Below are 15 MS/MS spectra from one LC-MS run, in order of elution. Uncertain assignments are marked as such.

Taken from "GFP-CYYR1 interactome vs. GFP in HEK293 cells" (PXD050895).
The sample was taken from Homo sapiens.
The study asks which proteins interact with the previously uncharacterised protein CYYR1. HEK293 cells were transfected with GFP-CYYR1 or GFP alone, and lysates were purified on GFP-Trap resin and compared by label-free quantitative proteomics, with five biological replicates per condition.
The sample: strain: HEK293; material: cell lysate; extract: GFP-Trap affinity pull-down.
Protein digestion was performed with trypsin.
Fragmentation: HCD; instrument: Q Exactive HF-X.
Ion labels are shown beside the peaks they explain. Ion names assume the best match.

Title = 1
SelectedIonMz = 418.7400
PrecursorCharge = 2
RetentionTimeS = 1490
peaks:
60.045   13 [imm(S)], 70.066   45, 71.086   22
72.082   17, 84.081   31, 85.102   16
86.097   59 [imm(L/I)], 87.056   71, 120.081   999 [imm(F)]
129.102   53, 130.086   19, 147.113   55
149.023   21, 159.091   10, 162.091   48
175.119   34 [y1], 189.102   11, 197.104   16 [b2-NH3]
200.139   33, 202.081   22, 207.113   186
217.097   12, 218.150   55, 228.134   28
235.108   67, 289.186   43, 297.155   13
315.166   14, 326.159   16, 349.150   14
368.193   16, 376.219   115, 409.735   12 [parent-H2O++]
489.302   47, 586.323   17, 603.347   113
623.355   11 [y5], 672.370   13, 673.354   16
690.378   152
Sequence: GRFTISR
Posterior probability: 40%
Other contenders: GRFTLSR, 40%; none of these, 20%

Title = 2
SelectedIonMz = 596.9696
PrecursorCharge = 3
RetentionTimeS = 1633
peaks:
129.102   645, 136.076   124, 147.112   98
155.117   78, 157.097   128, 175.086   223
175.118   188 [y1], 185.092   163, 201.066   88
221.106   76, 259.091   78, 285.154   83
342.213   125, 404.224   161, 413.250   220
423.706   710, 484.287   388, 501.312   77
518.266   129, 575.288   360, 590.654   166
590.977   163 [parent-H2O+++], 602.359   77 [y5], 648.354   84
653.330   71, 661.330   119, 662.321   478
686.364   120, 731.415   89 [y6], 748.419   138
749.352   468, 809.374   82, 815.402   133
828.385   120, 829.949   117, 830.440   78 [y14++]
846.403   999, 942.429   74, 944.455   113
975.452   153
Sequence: EHQAHVENLEADIKR
Posterior probability: 90%
Modifications: none
Formula: C75H121N25O26
Theoretical neutral mass: 1787.8915 Da
Mass error: -2.5 ppm
Explained intensity: 7%
Backbone bonds with an ion: 4 of 14

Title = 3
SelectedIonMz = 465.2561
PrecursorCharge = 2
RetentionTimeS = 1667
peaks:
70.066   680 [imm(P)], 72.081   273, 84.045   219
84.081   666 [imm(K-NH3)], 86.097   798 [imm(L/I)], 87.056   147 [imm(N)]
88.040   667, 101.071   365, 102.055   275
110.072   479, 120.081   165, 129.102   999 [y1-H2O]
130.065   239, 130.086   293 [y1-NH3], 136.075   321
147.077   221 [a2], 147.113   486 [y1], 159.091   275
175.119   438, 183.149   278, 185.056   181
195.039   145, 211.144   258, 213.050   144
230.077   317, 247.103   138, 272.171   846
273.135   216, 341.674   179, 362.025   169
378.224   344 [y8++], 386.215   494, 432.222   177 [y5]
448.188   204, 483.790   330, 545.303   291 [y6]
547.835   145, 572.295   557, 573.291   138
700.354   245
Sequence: SSPLLGGNGK
Posterior probability: 90%
Modifications: none
Formula: C39H68N12O14
Theoretical neutral mass: 928.4978 Da
Mass error: -0.2 ppm
Explained intensity: 37%
Backbone bonds with an ion: 4 of 9

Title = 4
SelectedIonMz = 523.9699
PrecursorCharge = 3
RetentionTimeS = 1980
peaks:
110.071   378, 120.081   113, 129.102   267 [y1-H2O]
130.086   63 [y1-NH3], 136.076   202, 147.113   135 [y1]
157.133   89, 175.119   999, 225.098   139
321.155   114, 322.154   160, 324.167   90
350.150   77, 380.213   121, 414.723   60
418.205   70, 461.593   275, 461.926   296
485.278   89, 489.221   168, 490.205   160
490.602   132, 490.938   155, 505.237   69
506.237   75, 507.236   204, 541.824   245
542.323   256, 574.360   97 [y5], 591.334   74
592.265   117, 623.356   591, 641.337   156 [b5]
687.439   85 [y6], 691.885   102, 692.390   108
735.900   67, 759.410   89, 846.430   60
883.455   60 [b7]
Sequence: LRQENIELGEKLK
Posterior probability: 90%
Modifications: none
Formula: C68H120N20O22
Theoretical neutral mass: 1568.8886 Da
Mass error: -0.5 ppm
Explained intensity: 13%
Backbone bonds with an ion: 4 of 12

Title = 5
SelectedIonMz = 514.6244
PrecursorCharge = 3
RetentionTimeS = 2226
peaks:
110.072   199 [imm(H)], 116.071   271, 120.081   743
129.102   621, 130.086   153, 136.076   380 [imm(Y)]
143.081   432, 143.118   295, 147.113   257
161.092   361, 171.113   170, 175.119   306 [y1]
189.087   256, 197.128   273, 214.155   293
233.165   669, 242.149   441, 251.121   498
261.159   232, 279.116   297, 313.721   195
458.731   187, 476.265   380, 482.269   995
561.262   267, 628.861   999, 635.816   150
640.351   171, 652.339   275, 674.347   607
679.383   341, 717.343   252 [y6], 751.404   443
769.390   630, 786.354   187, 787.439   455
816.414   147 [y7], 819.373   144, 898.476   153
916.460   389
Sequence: KGIVQSIVGQGYHR
Posterior probability: 60%
Other contenders: LGKKVEAPETNIDK, 15%; none of these, 25%

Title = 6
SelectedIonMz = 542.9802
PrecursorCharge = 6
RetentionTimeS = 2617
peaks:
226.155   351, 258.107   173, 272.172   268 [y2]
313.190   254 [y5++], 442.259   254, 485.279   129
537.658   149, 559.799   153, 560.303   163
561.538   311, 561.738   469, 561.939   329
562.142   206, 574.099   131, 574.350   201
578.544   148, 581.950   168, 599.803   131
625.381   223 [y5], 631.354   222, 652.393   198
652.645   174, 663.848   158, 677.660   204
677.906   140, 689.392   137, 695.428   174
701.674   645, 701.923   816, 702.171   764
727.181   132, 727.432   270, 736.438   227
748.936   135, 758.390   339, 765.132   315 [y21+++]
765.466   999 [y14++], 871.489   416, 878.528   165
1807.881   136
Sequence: SSSSTPTSPKPLLQSPKPSLAARPVIPQKPR
Posterior probability: 60%
Other contenders: none of these, 40%

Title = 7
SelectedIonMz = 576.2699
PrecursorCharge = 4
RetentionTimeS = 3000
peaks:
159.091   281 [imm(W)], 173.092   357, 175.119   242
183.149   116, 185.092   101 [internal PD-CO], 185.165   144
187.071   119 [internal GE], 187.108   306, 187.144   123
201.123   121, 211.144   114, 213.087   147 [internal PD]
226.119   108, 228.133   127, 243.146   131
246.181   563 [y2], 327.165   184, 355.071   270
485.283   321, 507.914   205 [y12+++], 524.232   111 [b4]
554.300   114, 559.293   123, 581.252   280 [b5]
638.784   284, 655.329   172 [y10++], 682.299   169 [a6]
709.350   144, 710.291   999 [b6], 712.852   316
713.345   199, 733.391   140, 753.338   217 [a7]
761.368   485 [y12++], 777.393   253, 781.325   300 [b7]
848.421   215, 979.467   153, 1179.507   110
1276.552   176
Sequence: RYTCGEAPDYDRSQWLDVK
Posterior probability: 90%
Modifications: none
Formula: C100H148N28O33S
Theoretical neutral mass: 2301.0484 Da
Mass error: +0.9 ppm
Explained intensity: 46%
Backbone bonds with an ion: 6 of 18

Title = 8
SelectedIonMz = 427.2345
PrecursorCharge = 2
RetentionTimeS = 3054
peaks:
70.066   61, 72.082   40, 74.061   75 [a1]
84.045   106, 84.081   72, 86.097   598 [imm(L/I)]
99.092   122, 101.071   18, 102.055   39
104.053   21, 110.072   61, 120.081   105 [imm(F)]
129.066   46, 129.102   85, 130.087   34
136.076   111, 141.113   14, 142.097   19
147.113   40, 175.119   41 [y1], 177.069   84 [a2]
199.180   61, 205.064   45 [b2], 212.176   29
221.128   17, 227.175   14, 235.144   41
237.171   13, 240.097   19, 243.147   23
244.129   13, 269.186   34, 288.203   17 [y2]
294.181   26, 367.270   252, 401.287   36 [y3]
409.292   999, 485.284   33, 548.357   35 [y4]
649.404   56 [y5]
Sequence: TCTFILR
Posterior probability: 99%
Modifications: none
Formula: C38H64N10O10S
Theoretical neutral mass: 852.4528 Da
Mass error: +2.0 ppm
Explained intensity: 31%
Backbone bonds with an ion: 5 of 6

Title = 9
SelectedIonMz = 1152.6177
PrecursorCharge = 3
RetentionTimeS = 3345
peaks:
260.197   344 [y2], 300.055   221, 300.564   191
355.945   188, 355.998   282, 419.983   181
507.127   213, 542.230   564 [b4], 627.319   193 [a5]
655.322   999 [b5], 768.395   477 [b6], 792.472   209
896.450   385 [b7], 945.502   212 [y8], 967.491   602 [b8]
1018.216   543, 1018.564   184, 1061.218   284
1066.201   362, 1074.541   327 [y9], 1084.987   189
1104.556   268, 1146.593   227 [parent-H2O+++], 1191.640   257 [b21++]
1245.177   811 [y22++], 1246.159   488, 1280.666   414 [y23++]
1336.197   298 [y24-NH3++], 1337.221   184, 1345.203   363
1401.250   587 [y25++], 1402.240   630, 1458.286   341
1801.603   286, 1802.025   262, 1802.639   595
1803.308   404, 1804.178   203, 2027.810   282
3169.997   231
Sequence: FQEHIIQAPKPVEAIKRPSPDEPMTNLELK
Posterior probability: 90%
Modifications: none
Formula: C155H251N41O46S
Theoretical neutral mass: 3454.8283 Da
Mass error: +0.9 ppm
Explained intensity: 47%
Backbone bonds with an ion: 8 of 29

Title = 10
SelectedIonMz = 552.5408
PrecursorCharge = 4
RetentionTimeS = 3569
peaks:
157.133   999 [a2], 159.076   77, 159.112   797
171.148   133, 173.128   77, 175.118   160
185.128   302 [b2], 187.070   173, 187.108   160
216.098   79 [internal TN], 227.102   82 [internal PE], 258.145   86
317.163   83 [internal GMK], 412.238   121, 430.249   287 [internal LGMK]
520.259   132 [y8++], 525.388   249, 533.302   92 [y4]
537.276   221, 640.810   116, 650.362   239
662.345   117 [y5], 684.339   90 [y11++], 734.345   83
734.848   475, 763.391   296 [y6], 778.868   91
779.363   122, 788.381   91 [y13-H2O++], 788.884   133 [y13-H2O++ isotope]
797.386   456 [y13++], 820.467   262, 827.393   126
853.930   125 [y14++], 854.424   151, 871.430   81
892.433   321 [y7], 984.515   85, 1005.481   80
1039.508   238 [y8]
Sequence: ALGMKLPETNLFETEETRK
Posterior probability: 99%
Modifications: none
Formula: C96H159N25O32S
Theoretical neutral mass: 2206.1304 Da
Mass error: +1.7 ppm
Explained intensity: 49%
Backbone bonds with an ion: 9 of 18

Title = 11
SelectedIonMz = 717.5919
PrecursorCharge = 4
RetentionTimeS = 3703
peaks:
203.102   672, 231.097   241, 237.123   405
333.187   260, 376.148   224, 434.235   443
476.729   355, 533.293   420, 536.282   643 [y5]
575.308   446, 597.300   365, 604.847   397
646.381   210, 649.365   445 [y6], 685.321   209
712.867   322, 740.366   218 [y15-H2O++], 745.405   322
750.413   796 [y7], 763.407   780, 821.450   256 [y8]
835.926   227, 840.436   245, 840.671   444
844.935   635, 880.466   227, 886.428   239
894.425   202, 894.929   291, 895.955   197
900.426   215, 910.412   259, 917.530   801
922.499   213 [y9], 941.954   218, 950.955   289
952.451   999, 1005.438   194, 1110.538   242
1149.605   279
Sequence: KLLM(ox)MAGIDDCYTSARGCTATLGNFAK
Posterior probability: 30%
Other contenders: KLLMM(ox)AGIDDCYTSARGCTATLGNFAK, 30%; none of these, 40%
Probable co-eluting peptide: TEGEHSKEVIKPYDWTYTTDYKGTLLGESLK, 5+, precursor 718.56. Ions: b2 231.097, y5 533.293, y6 646.381, y9 917.530, b10 1110.538

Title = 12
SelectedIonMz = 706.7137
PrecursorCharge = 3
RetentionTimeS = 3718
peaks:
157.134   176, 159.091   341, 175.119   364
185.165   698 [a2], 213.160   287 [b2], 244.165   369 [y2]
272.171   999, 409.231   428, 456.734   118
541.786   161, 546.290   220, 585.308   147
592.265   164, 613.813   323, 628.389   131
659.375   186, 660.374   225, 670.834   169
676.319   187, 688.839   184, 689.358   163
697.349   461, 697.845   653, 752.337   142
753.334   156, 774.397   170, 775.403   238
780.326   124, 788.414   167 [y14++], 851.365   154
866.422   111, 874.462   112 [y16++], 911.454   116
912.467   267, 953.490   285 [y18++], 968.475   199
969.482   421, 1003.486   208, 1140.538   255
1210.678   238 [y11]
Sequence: IVGTTAYMAPEALRGEITPK
Posterior probability: 90%
Modifications: none
Formula: C94H156N24O29S
Theoretical neutral mass: 2117.1191 Da
Mass error: +0.1 ppm
Explained intensity: 20%
Backbone bonds with an ion: 5 of 19

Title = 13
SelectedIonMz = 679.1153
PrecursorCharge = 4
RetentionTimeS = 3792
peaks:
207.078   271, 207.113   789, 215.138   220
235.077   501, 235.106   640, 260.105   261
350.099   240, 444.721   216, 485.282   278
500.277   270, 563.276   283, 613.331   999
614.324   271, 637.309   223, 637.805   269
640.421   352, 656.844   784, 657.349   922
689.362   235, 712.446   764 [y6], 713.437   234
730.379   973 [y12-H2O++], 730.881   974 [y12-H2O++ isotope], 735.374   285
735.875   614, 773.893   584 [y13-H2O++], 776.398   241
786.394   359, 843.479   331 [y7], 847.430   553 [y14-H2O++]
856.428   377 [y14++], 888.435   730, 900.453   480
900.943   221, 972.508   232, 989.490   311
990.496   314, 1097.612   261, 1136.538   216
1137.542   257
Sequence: KPKPNPNLLFSDVYQEMPAQLRK
Posterior probability: 60%
Other contenders: none of these, 40%

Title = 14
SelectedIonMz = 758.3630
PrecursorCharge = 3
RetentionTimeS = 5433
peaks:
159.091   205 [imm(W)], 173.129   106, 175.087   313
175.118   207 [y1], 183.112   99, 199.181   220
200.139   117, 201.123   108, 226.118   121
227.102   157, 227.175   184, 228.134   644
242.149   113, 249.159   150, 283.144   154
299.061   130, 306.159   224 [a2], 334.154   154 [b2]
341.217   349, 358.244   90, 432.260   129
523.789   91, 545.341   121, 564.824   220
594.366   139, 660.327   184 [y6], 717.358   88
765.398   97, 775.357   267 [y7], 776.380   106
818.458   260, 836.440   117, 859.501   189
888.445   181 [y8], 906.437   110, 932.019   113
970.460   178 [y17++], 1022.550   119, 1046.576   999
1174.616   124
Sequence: FWELDTDHDLLIDADDLAR
Posterior probability: 90%
Modifications: none
Formula: C101H149N25O35
Theoretical neutral mass: 2272.0648 Da
Mass error: +1.0 ppm
Explained intensity: 21%
Backbone bonds with an ion: 5 of 18
Probable co-eluting peptide: LNLQPLAYLWQR, 2+, precursor 757.93. Ions: b2 228.134, b3 341.217, y5 765.398, y6 836.440, y8 1046.576

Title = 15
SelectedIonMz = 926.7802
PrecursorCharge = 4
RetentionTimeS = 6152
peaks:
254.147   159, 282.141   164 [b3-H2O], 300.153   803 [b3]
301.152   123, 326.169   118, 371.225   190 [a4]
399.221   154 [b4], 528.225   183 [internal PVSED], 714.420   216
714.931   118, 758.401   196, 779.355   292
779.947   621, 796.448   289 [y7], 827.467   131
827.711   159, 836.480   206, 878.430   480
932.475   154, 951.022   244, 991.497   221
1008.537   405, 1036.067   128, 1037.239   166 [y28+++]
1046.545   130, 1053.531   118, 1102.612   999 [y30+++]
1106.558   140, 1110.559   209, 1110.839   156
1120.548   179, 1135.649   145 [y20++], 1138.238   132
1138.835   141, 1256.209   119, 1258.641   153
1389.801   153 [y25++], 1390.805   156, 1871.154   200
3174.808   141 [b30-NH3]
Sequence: EGLVPVSEDPVAIKIAELLENVTLIHKPVSLQPR
Posterior probability: 60%
Other contenders: none of these, 40%